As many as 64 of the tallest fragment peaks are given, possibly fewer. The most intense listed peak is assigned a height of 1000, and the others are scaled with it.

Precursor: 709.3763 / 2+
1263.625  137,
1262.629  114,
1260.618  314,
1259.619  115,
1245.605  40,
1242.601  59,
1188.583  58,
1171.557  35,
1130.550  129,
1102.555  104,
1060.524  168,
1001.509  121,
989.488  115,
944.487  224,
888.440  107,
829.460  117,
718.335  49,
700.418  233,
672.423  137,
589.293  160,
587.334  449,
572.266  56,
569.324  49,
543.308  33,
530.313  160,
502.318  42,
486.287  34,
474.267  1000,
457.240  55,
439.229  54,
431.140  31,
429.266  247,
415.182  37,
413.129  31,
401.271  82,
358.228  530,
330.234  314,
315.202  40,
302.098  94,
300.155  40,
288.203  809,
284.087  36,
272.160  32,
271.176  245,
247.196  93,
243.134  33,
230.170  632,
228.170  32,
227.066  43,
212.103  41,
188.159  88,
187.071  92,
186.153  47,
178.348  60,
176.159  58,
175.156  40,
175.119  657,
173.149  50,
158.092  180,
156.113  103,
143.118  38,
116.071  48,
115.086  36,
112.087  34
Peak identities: 112.087: Imm-R-17; 158.092: y1-17; 175.119: y1; 187.071: int GE; 230.170: tag ion; 243.134: int IE; 271.176: y2-17; 272.160: int TGI; 284.087: int EDG-18; 288.203: y2; 300.155: int GIE; 302.098: int EDG; 330.234: a1; 358.228: b1; 401.271: a2; 415.182: int GIED; 429.266: b2; 431.140: int EDGE; 457.240: y4-17; 474.267: y4; 502.318: a3; 530.313: b3; 569.324: b4-18; 572.266: y5-17; 587.334: b4; 589.293: y5; 672.423: a5; 700.418: b5; 718.335: y6; 829.460: b6; 888.440: y8; 944.487: b7; 989.488: y9; 1001.509: b8; 1060.524: y10; 1102.555: a9; 1130.550: b9
First choice: (tmt)-QATGIEDGELR (very high, 99%)
Calculated monoisotopic mass: 1416.7412 Da
Protein: Cullin-4B (CUL4B, Q13620)
Location: 769-779
Protein's organism: Homo sapiens
Residues the ladder does not order: none

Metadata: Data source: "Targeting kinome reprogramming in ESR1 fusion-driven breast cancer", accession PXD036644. Species listed for the study: Homo sapiens and Mus musculus. Recorded for this sample: material: patient-derived xenograft tumor; clinical group: ER-positive breast cancer; fraction: 05. Enzyme: trypsin. Recorded with HCD fragmentation (instrument: LTQ Orbitrap).